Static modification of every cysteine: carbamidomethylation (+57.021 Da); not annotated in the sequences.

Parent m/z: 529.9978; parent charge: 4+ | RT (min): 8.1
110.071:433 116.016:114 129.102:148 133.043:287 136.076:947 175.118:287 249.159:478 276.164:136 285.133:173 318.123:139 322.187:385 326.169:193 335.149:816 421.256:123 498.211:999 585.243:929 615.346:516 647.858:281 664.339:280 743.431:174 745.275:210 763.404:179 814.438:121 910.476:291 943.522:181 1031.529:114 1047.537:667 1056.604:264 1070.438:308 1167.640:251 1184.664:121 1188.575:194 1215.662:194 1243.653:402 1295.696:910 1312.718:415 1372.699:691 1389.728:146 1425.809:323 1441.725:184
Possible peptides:
  LAHVENVFHPVECSYCR - 0.99
Mods: only the fixed ones; Molecular formula: C92H137N27O27S2; Theoretical neutral mass: 2115.9619 Da; Share of listed intensity explained: 64%; Bond coverage: 12 of 16; Stretches of unproven order: L1-H3, E5-N6, P10-V11
Assignments: 175.118 y1, 335.149 y2, 498.211 y3, 585.243 y4, 745.275 y5, 1070.438 y8, 322.187 b3, 421.256 b4, 664.339 b6, 763.404 b7, 910.476 b8, 1047.537 b9, 1243.653 b11, 1372.699 b12, 318.123 y2-NH3, 1215.662 a11, 285.133 internal FH, 326.169 internal PVE, 110.071 Imm-H, 133.043 Imm-C(cam), 136.076 Imm-Y
Probable second peptide in the scan: YLQQLAEKPLETR (3+), giving 276.164 y2, 615.346 y5, 943.522 y8, 1056.604 y9, 1184.664 b10, 1312.718 y11, 1425.809 y12

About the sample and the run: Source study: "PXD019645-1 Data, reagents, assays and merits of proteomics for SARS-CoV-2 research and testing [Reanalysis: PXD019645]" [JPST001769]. Cell line proteomes, likely fractionated for deep coverage and in part stable isotope labelled; LC-MS/MS on Orbitrap Fusion Lumos; reprocessed with MaxQuant. Proteolysis was carried out with trypsin. The spectra were recorded on Orbitrap Fusion Lumos.